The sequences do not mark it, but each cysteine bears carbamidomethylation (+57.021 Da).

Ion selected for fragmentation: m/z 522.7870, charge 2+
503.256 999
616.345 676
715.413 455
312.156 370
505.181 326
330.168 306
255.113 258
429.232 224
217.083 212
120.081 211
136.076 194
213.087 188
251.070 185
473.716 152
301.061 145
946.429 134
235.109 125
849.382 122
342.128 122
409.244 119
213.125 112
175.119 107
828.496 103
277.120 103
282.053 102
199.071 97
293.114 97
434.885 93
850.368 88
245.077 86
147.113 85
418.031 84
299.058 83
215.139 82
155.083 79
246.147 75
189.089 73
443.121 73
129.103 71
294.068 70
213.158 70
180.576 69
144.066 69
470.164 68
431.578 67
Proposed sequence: DTLVIPSGSR
Reliability: 0.99
Calculated mass: 1043.5611 Da | Share of listed intensity explained: 49% | Source protein: DNA, SC023 (AO090023000365, Q2UHP3) | Precursor neutral mass: 1043.559 Da | Order taken from the database: D1-T2, P6-S9
Fragment assignments:
  175.12 y1
  189.09 a2
  199.07 b2-H2O
  215.14 int TL
  217.08 b2
  312.16 b3-H2O
  330.17 b3
  429.23 b4
  503.26 y5
  616.35 y6
  715.41 y7
  828.50 y8

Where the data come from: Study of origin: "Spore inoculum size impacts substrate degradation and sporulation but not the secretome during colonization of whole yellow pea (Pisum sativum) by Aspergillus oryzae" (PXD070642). Organisms in this study: Lathyrus oleraceus and Aspergillus oryzae RIB40. Conditions of this sample: material: aqueous extract of colonized pea; time: 7 days; medium: whole yellow pea (solid-state fermentation). Proteins were subjected to digestion with trypsin. The experiment used Orbitrap Exploris 480 as its mass spectrometer.